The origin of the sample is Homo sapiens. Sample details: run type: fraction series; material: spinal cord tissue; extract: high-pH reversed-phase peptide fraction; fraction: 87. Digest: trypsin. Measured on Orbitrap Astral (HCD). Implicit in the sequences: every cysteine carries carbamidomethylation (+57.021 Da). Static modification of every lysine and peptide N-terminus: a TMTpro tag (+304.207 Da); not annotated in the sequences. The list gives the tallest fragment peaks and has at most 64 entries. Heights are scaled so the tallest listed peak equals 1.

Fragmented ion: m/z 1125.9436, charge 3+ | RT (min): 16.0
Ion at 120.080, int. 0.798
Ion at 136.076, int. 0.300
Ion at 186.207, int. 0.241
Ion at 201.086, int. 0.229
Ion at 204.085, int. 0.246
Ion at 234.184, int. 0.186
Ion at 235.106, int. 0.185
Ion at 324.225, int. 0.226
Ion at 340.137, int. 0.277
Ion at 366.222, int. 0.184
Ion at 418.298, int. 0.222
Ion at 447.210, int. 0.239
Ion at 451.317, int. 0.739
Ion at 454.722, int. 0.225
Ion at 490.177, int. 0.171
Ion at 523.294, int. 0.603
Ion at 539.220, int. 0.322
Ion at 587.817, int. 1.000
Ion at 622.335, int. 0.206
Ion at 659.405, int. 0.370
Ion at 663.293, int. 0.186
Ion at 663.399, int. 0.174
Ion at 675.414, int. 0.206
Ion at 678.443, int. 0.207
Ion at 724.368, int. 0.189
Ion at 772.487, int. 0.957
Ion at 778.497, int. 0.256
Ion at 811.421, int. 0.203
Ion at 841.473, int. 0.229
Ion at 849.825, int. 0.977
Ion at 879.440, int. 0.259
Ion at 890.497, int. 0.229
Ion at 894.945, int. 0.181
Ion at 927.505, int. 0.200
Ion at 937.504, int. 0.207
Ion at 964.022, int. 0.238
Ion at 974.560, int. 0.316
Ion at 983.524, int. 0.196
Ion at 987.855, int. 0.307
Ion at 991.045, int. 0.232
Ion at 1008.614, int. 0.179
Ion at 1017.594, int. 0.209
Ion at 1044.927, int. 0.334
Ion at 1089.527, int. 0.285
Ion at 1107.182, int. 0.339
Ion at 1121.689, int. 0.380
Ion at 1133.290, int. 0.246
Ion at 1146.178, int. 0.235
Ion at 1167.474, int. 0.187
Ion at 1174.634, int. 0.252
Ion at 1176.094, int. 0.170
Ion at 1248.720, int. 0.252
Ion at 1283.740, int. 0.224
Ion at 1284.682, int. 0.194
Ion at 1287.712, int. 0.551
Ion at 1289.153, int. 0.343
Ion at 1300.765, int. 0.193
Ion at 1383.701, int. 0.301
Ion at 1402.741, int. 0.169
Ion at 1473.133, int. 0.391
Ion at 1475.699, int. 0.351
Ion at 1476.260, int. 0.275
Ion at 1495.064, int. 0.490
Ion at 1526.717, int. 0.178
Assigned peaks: 120.080: imm(F), 136.076: imm(Y), 451.317: y1, 659.405: b4, 678.443: y3, 772.487: b5, 974.560: b7, 1008.614: y6, 1121.689: y7, 1174.634: b9, 1287.712: b10, 1402.741: b11
Interpretation: SGPLISDAELDAFLTEQYLQTTNIK
Certainty: highly likely
Modifications: only the fixed ones; Theoretical neutral mass: 3374.8106 Da; Intensity explained: 27%; Cleavages seen: 10 of 24; From protein: Zinc finger FYVE domain-containing protein 16 (ZFYVE16, Q7Z3T8); Location: 524-548; Species: Homo sapiens